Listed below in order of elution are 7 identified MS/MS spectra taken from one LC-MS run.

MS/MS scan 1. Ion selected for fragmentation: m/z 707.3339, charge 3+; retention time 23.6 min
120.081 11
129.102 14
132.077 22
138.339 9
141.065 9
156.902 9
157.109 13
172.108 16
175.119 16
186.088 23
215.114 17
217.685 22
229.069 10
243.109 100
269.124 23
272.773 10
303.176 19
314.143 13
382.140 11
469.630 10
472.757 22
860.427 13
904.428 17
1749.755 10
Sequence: GGQASSGSFQPGDERAREAGR [90%]
PTMs: none
Precursor error: +0.4 ppm
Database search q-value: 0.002
Observed mass: 2118.980 Da
Assignments:
175.119: y1
303.176: y3
472.757: y8^2+
860.427: y16^2+
243.109: b3
314.143: b4
157.109: y1-H2O
215.114: a3
186.088: GQ internal
120.081: immonium F

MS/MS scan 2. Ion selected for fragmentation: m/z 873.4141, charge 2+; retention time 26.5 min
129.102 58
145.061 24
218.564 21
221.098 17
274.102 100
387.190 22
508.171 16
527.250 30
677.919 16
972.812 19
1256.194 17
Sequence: SGEIKDESTKGSHEEL [90%]
PTMs: none
Precursor error: +1.2 ppm
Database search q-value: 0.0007
Observed mass: 1744.814 Da
Assignments:
527.250: y4
145.061: b2
274.102: b3
387.190: b4

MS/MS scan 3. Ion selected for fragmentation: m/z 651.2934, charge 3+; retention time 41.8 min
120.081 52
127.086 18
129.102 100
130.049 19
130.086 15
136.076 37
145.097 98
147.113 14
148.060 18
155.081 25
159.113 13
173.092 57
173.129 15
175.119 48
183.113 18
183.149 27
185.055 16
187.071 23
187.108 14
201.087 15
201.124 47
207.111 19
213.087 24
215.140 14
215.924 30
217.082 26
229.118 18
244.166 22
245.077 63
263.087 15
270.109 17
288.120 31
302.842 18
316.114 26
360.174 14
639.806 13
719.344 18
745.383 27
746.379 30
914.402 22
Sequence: TADEAADLSFPDGDESRR [90%]
PTMs: none
Precursor error: +1.5 ppm
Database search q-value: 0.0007
Observed mass: 1950.858 Da
Assignments:
175.119: y1
719.344: y6
360.174: y6^2+
639.806: y11^2+
173.092: b2
288.120: b3
914.402: y8-NH3
155.081: b2-H2O
270.109: b3-H2O
145.097: a2
316.114: ADE internal
120.081: immonium F

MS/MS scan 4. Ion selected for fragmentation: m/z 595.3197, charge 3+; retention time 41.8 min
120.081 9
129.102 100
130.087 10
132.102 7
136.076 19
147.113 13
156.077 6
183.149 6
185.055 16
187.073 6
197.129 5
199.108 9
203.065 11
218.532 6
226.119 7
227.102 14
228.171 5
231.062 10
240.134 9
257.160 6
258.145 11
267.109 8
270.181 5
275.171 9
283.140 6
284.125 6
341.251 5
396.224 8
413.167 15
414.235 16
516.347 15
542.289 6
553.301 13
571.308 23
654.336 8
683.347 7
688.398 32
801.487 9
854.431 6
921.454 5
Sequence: DDVKLPEGEIGDKIQK [99%]
PTMs: none
Precursor error: +0.5 ppm
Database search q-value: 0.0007
Protein: Eukaryotic translation initiation factor 5A (ALT_8693, A0AAN5YIW0)
Observed mass: 1782.937 Da
Assignments:
147.113: y1
275.171: y2
516.347: y4
688.398: y6
801.487: y7
231.062: b2
571.308: b5
854.431: b8
129.102: y1-H2O
130.087: y1-NH3
257.160: y2-H2O
258.145: y2-NH3
553.301: b5-H2O
203.065: a2
284.125: PEG internal
413.167: PEGE internal
414.235: IGDK internal

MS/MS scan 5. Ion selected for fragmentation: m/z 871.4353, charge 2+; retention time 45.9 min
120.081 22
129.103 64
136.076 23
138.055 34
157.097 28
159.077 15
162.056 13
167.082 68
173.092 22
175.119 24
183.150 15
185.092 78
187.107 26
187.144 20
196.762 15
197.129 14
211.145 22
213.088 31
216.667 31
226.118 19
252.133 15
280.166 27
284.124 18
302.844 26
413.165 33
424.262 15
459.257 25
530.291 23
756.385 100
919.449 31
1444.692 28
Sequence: PSIPDAELYPEASGPAK [90%]
PTMs: none
Precursor error: -0.6 ppm
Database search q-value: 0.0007
Observed mass: 1740.856 Da
Assignments:
459.257: y5
530.291: y6
756.385: y8
919.449: y9
1444.692: y14
185.092: b2
129.103: y1-H2O
167.082: b2-H2O
280.166: b3-H2O
157.097: a2
159.077: AS internal
183.150: IP-CO internal
211.145: IP internal
213.088: PD internal
226.118: GPA internal
284.124: PDA internal
413.165: PDAE internal
136.076: immonium Y

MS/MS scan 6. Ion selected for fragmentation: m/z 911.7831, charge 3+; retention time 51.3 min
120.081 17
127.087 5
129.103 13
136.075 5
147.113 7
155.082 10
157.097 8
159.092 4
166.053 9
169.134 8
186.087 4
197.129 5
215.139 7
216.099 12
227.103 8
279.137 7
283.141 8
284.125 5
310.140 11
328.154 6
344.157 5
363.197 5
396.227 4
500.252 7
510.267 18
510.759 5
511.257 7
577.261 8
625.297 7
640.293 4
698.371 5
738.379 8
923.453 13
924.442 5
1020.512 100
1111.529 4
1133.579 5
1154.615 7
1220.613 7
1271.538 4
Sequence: GVSQQGQELTTGPETSLPGQLDFTSR [90%]
PTMs: none
Precursor error: +0.8 ppm
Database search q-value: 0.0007
Observed mass: 2732.327 Da
Assignments:
363.197: y3
510.267: y4
625.297: y5
738.379: y6
923.453: y8
1020.512: y9
510.759: y9^2+
1133.579: y10
1220.613: y11
157.097: b2
500.252: b5
1111.529: b11-H2O
129.103: a2
127.087: GP-CO internal
155.082: GP internal
186.087: QG internal
197.129: LT-H2O internal
215.139: LT internal
216.099: SQ internal
227.103: PE internal
283.141: PGQ internal
284.125: GPE internal
344.157: SQQ internal
396.227: LPGQ internal
120.081: immonium F

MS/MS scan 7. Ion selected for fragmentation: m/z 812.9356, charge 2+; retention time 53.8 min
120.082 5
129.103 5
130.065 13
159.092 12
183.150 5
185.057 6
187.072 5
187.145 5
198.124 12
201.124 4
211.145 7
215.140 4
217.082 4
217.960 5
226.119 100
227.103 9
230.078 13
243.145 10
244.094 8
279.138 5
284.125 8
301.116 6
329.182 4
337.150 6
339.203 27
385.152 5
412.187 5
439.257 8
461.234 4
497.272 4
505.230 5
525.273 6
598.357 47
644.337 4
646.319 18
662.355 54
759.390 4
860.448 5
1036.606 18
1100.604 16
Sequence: GEPQLPLLDPGM[Oxidation]TIK [90%]
PTMs: oxidation on M12
Precursor error: +1.5 ppm
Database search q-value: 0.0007
Observed mass: 1623.857 Da
Assignments:
662.355: y6
1100.604: y10
187.072: b2
284.125: b3
412.187: b4
525.273: b5
129.103: y1-H2O
598.357: y6-CH4SO
1036.606: y10-CH4SO
497.272: a5

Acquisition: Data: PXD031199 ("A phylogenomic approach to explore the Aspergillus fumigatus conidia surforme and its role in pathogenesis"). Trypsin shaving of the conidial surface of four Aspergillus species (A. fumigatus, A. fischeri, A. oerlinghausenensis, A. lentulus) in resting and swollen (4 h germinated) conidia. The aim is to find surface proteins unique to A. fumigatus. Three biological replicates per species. The sample: material: conidial surface peptides (trypsin shaving); medium: potato dextrose agar. Digestion: trypsin. Instrument of acquisition: Q Exactive HF.